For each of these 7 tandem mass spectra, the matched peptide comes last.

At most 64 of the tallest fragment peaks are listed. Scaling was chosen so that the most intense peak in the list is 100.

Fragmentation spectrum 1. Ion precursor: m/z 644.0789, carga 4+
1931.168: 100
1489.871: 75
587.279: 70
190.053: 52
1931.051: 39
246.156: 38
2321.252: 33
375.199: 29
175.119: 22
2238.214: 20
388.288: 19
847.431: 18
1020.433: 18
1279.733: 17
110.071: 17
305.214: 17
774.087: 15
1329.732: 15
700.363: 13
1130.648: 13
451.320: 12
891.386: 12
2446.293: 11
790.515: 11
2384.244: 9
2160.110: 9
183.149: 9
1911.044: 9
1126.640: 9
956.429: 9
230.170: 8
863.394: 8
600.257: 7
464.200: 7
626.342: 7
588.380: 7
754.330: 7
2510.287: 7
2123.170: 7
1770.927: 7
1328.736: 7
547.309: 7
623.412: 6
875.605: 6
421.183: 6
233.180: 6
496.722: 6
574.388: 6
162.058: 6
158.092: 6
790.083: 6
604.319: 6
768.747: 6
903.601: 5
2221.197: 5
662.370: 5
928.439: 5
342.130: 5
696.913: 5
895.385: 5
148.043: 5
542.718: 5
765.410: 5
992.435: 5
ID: [Acetyl]-M[Oxidation]M[Oxidation]NGRPGHEPLK[TMTpro]FLPDEAR
Confidence: 0.99
Next best: none
Modifications: acetylation on the N-terminus, oxidation on M1, oxidation on M2 and a TMTpro tag on K12
Calculated mass: 2572.2851 Da
Precursor error: +0.5 ppm
Explained intensity: 50%
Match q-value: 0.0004
From protein: NADH dehydrogenase [ubiquinone] 1 subunit C2 (Ndufc2, Q9CQ54)
Fragment ions: 110.071 = H immonium, 158.092 = y1-NH3, 162.058 = a1, 175.119 = y1, 190.053 = b1, 246.156 = y2, 305.214 = whole tag, 342.130 = internal PDE, 375.199 = y3, 421.183 = internal PGHE, 542.718 = b9²⁺, 587.279 = y5, 600.257 = b5-CH4SO, 696.913 = y9²⁺, 700.363 = y6, 754.330 = b7-CH4SO, 790.515 = internal PLK[TMTpro]F, 847.431 = y7, 891.386 = b8-CH4SO, 903.601 = internal PLK[TMTpro]FL, 1020.433 = b9-CH4SO, 1279.733 = y8, 1489.871 = y10, 2123.170 = y16, 2384.244 = y18

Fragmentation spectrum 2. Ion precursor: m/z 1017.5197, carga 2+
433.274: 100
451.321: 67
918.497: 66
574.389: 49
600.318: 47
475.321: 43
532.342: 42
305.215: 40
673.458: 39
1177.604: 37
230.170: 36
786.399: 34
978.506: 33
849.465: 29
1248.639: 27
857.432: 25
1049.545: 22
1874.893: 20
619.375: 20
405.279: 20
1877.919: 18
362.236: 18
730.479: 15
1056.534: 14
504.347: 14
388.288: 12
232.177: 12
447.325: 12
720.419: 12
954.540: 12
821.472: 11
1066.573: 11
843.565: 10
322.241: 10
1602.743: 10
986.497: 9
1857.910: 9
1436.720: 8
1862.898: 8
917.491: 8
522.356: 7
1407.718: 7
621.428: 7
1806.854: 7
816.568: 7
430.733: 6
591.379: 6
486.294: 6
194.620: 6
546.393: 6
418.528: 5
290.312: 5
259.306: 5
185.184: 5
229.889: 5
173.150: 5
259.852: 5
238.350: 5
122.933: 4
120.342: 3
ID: [+304.2071]-QVSTEEAQAWC[+45.9877]K[+304.2071]
Confidence: 0.90
Next best: none
Fragment ions: 305.215 = whole tag, 405.279 = a1, 433.274 = b1, 451.321 = y1, 504.347 = a2, 532.342 = b2, 591.379 = a3, 600.318 = y2, 619.375 = b3, 720.419 = b4, 786.399 = y3, 821.472 = a5, 849.465 = b5, 857.432 = y4, 978.506 = b6, 1049.545 = b7, 1056.534 = y6, 1177.604 = b8, 1248.639 = b9

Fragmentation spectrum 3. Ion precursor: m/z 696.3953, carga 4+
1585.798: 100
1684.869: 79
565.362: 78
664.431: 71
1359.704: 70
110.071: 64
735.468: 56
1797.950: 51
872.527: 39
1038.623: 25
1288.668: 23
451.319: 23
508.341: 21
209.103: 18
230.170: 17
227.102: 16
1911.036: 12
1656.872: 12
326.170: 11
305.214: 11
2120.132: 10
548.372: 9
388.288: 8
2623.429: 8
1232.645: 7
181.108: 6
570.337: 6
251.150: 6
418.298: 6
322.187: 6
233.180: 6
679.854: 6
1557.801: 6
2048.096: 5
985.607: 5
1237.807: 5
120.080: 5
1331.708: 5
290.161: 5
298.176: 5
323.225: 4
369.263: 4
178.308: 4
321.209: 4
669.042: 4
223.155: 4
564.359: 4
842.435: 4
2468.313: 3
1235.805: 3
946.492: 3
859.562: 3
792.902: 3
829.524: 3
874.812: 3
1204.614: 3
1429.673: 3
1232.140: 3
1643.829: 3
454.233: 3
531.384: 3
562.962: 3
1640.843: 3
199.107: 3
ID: [+304.2071]-K[+304.2071]WDTC[+45.9877]APEVILHAVGGK[+304.2071]
Confidence: 0.90
Next best: none
From protein: 3'(2'),5'-bisphosphate nucleotidase 1 (Bpnt1, Q9Z0S1)
Fragment ions: 110.071 = H immonium, 181.108 = internal HA-CO, 199.107 = internal PE-CO, 209.103 = internal HA, 223.155 = internal LH-CO, 227.102 = internal PE, 251.150 = internal LH, 305.214 = whole tag, 322.187 = internal LHA, 326.170 = internal PEV, 369.263 = b1²⁺, 451.319 = y1, 508.341 = y2, 565.362 = y3, 570.337 = b4²⁺, 664.431 = y4, 735.468 = y5, 872.527 = y6, 985.607 = y7, 1038.623 = b3, 1288.668 = b5, 1331.708 = a6, 1359.704 = b6, 1557.801 = a8, 1585.798 = b8, 1656.872 = a9, 1684.869 = b9, 1797.950 = b10, 1911.036 = b11, 2048.096 = b12

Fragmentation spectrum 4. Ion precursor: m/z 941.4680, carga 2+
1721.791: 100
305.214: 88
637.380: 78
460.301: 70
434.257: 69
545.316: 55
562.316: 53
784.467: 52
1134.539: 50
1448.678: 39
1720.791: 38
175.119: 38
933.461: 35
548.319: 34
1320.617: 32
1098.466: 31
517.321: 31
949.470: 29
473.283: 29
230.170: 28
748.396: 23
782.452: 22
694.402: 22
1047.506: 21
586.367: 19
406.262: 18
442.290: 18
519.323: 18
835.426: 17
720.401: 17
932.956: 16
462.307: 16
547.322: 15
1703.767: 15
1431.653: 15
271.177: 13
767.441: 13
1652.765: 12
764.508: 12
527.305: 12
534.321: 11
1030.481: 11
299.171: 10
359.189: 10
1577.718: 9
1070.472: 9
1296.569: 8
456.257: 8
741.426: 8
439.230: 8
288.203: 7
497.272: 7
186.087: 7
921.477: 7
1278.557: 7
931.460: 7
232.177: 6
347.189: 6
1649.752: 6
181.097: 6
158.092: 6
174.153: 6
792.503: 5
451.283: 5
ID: [+304.2071]-EQWSNC[+45.9877]PTIGQIR
Confidence: 0.90
Next best: none
From protein: Cathepsin B (Ctsb, P10605)
Fragment ions: 158.092 = y1-NH3, 175.119 = y1, 186.087 = internal GQ, 271.177 = y2-NH3, 288.203 = y2, 299.171 = internal IGQ, 305.214 = whole tag, 406.262 = a1, 434.257 = b1, 456.257 = y4-NH3, 473.283 = y4, 497.272 = internal PTIGQ, 534.321 = a2, 562.316 = b2, 586.367 = y5, 720.401 = a3, 748.396 = b3, 767.441 = y7-NH3, 784.467 = y7, 835.426 = b4, 921.477 = a5, 931.460 = b5-H2O, 932.956 = p-NH3²⁺, 933.461 = y8, 949.470 = b5, 1030.481 = y9-NH3, 1047.506 = y9, 1070.472 = a6, 1098.466 = b6, 1134.539 = y10, 1278.557 = b8-H2O, 1296.569 = b8, 1320.617 = y11, 1431.653 = y12-NH3, 1448.678 = y12, 1577.718 = b11-NH3

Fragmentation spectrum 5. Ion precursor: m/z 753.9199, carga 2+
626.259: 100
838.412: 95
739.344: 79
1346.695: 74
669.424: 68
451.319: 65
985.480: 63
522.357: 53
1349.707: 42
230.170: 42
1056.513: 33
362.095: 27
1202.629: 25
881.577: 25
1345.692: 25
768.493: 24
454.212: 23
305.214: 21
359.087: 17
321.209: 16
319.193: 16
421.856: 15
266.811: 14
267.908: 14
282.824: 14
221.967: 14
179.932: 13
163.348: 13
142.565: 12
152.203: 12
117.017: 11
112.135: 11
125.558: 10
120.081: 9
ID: [+304.2071]-C[+45.9877]GDLVFAK[+304.2071]
Confidence: 0.90
Next best: none
From protein: Hepatoma-derived growth factor (Hdgf, P51859)
Fragment ions: 120.081 = F immonium, 305.214 = whole tag, 451.319 = y1, 454.212 = b1, 522.357 = y2, 626.259 = b3, 669.424 = y3, 739.344 = b4, 768.493 = y4, 838.412 = b5, 881.577 = y5, 985.480 = b6, 1056.513 = b7

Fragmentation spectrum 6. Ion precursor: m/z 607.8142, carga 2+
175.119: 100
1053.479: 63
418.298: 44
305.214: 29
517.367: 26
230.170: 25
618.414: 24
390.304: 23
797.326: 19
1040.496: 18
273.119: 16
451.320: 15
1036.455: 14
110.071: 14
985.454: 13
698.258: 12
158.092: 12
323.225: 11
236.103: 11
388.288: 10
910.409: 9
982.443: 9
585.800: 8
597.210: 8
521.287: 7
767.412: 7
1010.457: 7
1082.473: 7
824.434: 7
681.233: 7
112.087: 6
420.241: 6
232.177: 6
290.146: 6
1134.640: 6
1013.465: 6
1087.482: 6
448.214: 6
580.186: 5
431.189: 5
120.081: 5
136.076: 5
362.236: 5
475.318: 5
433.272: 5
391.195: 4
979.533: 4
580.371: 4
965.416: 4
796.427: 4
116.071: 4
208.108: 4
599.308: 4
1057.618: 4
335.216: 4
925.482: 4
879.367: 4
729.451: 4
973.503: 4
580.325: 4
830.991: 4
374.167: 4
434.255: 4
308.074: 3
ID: [+304.2071]-IVTC[+45.9877]GTDR
Confidence: 0.90
Next best: none
From protein: Actin-related protein 2/3 complex subunit 1B (Arpc1b, Q9WV32)
Fragment ions: 112.087 = R-NH3 immonium, 158.092 = y1-NH3, 175.119 = y1, 273.119 = y2-NH3, 290.146 = y2, 305.214 = whole tag, 308.074 = internal TC[+45.9877]G, 374.167 = y3-NH3, 390.304 = a1, 391.195 = y3, 418.298 = b1, 431.189 = y4-NH3, 448.214 = y4, 517.367 = b2, 580.186 = y5-NH3, 597.210 = y5, 618.414 = b3, 681.233 = y6-NH3, 698.258 = y6, 767.412 = b4, 797.326 = y7, 824.434 = b5, 925.482 = b6

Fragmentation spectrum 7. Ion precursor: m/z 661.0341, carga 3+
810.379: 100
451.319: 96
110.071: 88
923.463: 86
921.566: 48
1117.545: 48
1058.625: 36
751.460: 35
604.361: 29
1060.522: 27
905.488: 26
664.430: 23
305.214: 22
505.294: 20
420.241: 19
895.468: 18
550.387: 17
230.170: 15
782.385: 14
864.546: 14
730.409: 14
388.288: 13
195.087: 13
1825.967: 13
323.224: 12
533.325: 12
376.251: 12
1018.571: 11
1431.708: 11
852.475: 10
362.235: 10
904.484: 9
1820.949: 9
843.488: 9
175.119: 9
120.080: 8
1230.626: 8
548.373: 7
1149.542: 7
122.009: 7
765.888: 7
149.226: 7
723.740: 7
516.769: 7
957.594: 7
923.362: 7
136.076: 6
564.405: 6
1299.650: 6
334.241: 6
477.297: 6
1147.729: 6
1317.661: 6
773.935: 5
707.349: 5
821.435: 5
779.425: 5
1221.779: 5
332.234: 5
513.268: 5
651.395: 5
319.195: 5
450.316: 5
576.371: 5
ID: [+304.2071]-DLAGC[+45.9877]IHGLSNVK[+304.2071]
Confidence: 0.90
Next best: none
From protein: Isocitrate dehydrogenase [NADP], mitochondrial (Idh2, P54071)
Fragment ions: 110.071 = H immonium, 195.087 = internal HG, 305.214 = whole tag, 420.241 = b1, 451.319 = y1, 533.325 = b2, 550.387 = y2, 576.371 = a3, 604.361 = b3, 664.430 = y3, 707.349 = b11-H2O²⁺, 751.460 = y4, 765.888 = b12²⁺, 782.385 = a5, 810.379 = b5, 864.546 = y5, 895.468 = a6, 921.566 = y6, 923.463 = b6, 1058.625 = y7, 1060.522 = b7, 1117.545 = b8, 1230.626 = b9, 1299.650 = b10-H2O, 1317.661 = b10, 1431.708 = b11

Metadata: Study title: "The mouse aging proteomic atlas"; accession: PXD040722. The sample under study is from Mus musculus. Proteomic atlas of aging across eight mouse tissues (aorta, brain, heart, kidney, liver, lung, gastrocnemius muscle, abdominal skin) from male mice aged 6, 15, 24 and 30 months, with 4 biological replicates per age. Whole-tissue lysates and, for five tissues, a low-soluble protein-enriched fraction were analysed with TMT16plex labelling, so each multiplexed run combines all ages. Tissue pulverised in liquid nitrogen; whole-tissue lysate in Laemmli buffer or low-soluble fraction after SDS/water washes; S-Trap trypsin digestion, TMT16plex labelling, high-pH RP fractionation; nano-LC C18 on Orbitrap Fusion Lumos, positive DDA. Proteolytic enzyme: trypsin. MS instrument: Orbitrap Fusion Lumos.